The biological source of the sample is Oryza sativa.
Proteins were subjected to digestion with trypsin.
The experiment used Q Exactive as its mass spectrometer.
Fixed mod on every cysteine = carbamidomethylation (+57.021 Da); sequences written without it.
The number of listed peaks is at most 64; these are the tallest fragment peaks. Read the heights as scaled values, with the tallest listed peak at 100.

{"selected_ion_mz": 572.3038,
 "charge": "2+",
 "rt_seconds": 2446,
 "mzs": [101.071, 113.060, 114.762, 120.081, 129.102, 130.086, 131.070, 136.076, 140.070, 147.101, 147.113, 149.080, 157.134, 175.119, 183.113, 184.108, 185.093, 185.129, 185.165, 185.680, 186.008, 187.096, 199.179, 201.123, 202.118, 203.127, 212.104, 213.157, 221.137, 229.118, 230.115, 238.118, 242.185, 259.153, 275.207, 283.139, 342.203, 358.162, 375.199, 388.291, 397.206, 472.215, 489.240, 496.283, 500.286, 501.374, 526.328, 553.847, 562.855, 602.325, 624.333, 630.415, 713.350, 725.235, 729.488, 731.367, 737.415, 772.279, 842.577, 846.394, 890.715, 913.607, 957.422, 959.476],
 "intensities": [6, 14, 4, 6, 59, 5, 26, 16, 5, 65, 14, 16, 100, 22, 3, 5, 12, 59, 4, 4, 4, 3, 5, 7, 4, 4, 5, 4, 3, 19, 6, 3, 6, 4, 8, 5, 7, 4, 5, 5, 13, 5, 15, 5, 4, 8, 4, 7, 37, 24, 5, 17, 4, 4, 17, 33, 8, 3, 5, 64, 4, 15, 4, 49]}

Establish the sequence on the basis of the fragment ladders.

Precursor: m/z 572.3038; charge: 2+; neutral mass: 1142.593 Da.

The y series goes from the C-terminus, and its starting value is water plus a proton (19.018):
y1 175.119: +156.101 = R
y3 375.199: +200.080 = a gap that fits A + E (order open)
y4 489.240: +114.041 = N
y5 602.325: +113.085 = L/I
y6 731.367: +129.042 = E
y7 846.394: +115.027 = D
y8 959.476: +113.082 = L/I
MH+ - last y ion: 184.12 = a gap that fits A + L/I (order open)

Combined: {184.12}LDELN{200.080}R. These steps give only the mass of each gap. L stands for leucine or isoleucine, which have the same mass.

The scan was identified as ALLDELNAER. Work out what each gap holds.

Gap 184.12 -> AL (184.121)
Gap 200.080 -> AE (200.080)
The peptide's calculated mass is 1142.593 Da.

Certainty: confident
Ions assigned: 157.134 a2, 175.119 y1, 185.129 b2, 201.123 internal LD-CO, 229.118 internal LD, 342.203 internal LLD, 358.162 internal LDE, 375.199 y3, 472.215 y4-NH3, 489.240 y4, 602.325 y5, 713.350 y6-H2O, 731.367 y6, 846.394 y7, 959.476 y8